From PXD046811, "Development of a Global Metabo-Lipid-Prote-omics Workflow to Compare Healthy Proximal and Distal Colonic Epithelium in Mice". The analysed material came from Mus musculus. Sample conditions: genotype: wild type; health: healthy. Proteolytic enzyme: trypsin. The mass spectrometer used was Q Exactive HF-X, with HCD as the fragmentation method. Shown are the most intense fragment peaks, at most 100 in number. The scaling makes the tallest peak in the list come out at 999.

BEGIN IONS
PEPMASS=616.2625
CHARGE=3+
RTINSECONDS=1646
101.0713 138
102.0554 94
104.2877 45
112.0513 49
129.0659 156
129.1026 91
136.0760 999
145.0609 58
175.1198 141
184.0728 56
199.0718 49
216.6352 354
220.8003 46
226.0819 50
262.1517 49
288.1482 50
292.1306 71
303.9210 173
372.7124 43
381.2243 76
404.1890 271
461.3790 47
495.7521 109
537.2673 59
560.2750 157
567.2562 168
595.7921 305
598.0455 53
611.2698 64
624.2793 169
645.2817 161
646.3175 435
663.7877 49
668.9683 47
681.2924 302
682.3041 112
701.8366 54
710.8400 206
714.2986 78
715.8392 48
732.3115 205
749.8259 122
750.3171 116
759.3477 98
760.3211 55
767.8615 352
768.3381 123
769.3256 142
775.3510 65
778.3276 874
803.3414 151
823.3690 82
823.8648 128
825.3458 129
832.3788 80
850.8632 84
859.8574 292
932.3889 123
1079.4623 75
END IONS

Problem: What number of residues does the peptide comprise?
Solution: Length: 21 residues.

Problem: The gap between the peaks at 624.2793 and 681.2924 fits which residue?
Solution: The observed gap, 57.0131, agrees with the residue mass of glycine (G), 57.0215.

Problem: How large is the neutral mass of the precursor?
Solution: Neutral mass = 3 × (m/z − 1.00728) = 1845.766 Da.

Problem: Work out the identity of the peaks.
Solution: y(1) = 175.1198; y(4) = 404.1890; y(5) = 567.2562; y(6) = 624.2793; y(7) = 681.2924; y(8) = 768.3381; y(9) = 825.3458; y(15)++ = 663.7877; y(17)++ = 749.8259; y(18)++ = 778.3276; y(19)++ = 859.8574; b(2) = 129.0659; b(3) = 292.1306; b(13) = 1079.4623; y(8)-H2O = 750.3171; y(18)-H2O++ = 769.3256; y(19)-H2O++ = 850.8632; a(2) = 101.0713; int. GS = 145.0609; Imm-Y = 136.0760

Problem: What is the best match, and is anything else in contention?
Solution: GAYGGDRGGSGSGSGGYGGDR
Assignment confidence: 99%

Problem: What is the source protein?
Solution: TAF15 RNA polymerase II, TATA box binding protein (TBP)-associated factor (Taf15, Q8BQ46), residues 499 to 519.

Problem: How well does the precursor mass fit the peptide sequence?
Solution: Against the calculated m/z of 616.2615, the error is +1.6 ppm.

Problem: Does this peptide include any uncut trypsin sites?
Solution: After R7; 1 in total.

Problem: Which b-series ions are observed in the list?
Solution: b2, b3 and b13.